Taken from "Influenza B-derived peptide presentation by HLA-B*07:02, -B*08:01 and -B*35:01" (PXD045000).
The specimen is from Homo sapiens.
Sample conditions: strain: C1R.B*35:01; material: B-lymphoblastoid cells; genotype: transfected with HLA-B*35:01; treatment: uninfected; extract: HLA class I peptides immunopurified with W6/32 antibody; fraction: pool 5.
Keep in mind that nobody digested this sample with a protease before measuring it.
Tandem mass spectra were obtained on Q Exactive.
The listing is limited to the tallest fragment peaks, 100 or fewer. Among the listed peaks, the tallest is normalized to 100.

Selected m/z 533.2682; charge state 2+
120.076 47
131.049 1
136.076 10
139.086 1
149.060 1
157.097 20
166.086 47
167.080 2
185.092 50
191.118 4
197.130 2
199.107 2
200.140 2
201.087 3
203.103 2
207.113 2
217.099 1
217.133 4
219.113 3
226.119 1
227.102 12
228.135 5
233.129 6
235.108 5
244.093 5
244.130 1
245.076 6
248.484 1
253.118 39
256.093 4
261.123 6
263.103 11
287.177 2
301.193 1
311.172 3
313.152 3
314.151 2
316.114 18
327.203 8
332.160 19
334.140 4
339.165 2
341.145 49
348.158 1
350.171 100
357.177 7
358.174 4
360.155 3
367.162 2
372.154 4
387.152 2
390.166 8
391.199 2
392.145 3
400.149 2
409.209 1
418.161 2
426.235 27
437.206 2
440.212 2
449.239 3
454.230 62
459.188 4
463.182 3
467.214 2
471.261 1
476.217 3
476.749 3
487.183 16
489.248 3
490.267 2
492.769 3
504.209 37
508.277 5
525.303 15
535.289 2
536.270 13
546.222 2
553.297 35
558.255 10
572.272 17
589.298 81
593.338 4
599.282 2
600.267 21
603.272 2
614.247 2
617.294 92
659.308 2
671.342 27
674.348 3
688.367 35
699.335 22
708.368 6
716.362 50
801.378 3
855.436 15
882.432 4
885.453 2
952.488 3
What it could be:
* YPENIVPSF (99%)
Modifications: none; Molecular formula: C51H72N10O15; Calculated monoisotopic mass: 1064.5179 Da; Explained intensity: 72%; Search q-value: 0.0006; Protein match: TRAF-type zinc finger domain-containing protein 1 (TRAFD1, O14545); Residues: 521-529; Organism: Homo sapiens; Order taken from the database: Y1-P2
What each peak is: Imm-Y (136.076), internal-PS-CO (157.097), y1 (166.086), internal-PS-H2O (167.080), internal-PS (185.092), internal-VP (197.130), internal-PE-CO (199.107), internal-NI-CO (200.140), internal-PE (227.102), internal-NI (228.135), a2 (233.129), y2-H2O (235.108), internal-EN (244.093), y2 (253.118), b2 (261.123), internal-NIV (327.203), y3-H2O (332.160), internal-ENI-H2O (339.165), internal-PEN (341.145), y3 (350.171), internal-ENI (357.177), b3-H2O (372.154), b3 (390.166), y4 (449.239), internal-PENI (454.230), a4 (476.217), b4-NH3 (487.183), b4 (504.209), internal-PENIV (553.297), a5 (589.298), b5-H2O (599.282), b5-NH3 (600.267), b5 (617.294), a6 (688.367), b6-NH3 (699.335), b6 (716.362), b8-H2O (882.432)
Probable second peptide in the scan: LPFDLRASF/2 at m/z 533.29, with y5 (593.338), y6 (708.368), y7 (855.436), y8 (952.488)